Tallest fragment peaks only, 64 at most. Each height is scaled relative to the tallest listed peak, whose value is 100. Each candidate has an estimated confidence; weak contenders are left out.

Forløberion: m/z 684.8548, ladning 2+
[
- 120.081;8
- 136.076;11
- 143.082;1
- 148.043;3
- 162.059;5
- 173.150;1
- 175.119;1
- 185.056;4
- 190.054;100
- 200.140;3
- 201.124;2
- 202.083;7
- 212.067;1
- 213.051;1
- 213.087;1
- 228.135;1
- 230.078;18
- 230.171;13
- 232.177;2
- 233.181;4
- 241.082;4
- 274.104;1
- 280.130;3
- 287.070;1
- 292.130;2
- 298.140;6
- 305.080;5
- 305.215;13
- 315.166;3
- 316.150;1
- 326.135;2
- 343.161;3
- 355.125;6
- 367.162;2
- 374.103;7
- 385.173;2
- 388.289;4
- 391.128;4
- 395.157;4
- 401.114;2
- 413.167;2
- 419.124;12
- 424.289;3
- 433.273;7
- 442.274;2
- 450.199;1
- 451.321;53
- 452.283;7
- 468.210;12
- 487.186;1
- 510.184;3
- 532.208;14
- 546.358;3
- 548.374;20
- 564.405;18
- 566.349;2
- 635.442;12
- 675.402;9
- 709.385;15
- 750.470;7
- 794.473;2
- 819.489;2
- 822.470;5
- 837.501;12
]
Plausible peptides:
#1 (+42.01)-M(+15.99)DNLSDALK(+304.21): 0.99
Calculated mass: 1367.6927 Da | Matched intensity: 67% | Bonds covered: 8 of 8 | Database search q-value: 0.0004 | Source protein: Rap1 GTPase-GDP dissociation stimulator 1 (Rap1gds1, A0A0G2K1D2) | Measured neutral mass: 1367.695 Da
Identified fragments: 162.059 = a1, 190.054 = b1, 200.140 = int(NL-CO), 201.124 = int(LS), 202.083 = int(DN-CO), 228.135 = int(NL), 230.078 = int(DN), 241.082 = b2-CH4SO, 274.104 = int(SDA), 287.070 = b2-H2O, 298.140 = int(LSD-H2O), 305.080 = b2, 305.215 = tag ion, 315.166 = int(NLS), 316.150 = int(LSD), 343.161 = int(DNL), 355.125 = b3-CH4SO, 391.128 = a3, 401.114 = b3-H2O, 419.124 = b3, 451.321 = y1, 468.210 = b4-CH4SO, 532.208 = b4, 564.405 = y2, 635.442 = y3, 750.470 = y4, 819.489 = y5-H2O, 837.501 = y5

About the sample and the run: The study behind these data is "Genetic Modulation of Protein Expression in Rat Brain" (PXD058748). The specimen is from Rattus norvegicus. Experimental condition: material: whole brain. The digest was prepared with trypsin. Mass spectrometer: Orbitrap Fusion. Fragmentation method: HCD.